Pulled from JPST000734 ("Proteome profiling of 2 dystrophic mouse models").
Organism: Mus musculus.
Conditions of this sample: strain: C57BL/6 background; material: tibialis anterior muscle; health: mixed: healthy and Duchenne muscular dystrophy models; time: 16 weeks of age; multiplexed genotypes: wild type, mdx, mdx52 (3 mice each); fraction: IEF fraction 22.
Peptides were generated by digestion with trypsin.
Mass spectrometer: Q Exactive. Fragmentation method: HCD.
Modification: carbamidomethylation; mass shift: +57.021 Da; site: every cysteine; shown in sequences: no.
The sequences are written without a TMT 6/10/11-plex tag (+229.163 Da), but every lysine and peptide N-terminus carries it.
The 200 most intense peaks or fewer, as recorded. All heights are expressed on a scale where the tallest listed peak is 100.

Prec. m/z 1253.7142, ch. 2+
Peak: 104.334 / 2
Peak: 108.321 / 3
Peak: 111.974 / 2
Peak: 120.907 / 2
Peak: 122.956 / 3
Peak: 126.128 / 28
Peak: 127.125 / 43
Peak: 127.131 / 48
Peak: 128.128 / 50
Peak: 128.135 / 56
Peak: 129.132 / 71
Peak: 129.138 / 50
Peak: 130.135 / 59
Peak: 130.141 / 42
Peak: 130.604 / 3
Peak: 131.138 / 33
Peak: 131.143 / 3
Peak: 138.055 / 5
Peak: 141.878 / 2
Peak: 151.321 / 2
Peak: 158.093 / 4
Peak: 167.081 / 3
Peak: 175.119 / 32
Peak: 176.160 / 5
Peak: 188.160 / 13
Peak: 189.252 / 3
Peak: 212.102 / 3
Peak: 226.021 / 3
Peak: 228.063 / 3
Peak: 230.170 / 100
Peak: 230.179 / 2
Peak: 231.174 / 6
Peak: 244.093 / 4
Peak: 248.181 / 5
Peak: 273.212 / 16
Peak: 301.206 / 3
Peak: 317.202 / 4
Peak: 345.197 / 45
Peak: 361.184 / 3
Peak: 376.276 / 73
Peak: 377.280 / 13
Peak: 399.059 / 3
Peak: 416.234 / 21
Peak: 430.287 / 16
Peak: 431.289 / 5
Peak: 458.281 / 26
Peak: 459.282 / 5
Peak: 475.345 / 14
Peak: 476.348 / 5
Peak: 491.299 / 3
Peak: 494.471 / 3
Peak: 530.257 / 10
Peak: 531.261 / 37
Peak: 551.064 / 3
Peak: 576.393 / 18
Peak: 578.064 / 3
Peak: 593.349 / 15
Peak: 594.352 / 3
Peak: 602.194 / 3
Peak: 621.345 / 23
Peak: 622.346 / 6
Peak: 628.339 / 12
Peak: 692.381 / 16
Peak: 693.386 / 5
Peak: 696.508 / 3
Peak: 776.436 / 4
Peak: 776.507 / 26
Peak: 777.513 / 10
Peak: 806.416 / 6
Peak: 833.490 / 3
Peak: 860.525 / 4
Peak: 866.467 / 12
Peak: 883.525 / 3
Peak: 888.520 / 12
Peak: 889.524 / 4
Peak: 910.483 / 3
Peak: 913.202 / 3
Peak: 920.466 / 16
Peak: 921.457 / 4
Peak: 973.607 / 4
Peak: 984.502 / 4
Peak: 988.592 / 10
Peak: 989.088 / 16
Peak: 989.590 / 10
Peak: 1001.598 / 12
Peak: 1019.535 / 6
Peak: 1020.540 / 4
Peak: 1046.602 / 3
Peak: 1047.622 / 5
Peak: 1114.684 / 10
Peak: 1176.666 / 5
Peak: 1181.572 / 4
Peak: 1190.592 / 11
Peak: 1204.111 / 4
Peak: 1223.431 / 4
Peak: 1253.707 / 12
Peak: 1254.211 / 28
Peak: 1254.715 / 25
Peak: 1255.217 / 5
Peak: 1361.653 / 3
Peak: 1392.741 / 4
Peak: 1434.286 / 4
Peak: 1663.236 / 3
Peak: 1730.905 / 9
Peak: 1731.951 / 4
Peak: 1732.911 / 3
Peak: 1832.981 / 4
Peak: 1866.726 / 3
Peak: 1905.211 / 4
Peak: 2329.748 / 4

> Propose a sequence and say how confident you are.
{"ADDKLISEEGVDSLTVK": "very strong, 99%"}

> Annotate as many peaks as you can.
tag reporter 126.128, tag reporter 127.125, tag reporter 127.131, tag reporter 128.128, tag reporter 128.135, tag reporter 129.132, tag reporter 129.138, tag reporter 130.135, tag reporter 130.141, tag reporter 131.138, tag reporter 131.143, cleaved tag 230.170, cleaved tag isotope 231.174, a1 273.212, b1 301.206, y1 376.276, y1 isotope 377.280, b2 416.234, y2 475.345, y2 isotope 476.348, b3 531.261, y3 576.393, y5 776.507, y5 isotope 777.513, a4 860.525, b4 888.520, b4 isotope 889.524, a5 973.607, y14++ 988.592, y14++ isotope 989.088, y14++ 2nd isotope 989.590, b5 1001.598, y8 1047.622, b6 1114.684, y9 1176.666, parent++ 1253.707, parent++ isotope 1254.211, parent++ 2nd isotope 1254.715, parent++ 3rd isotope 1255.217, y11 1392.741, b12 1730.905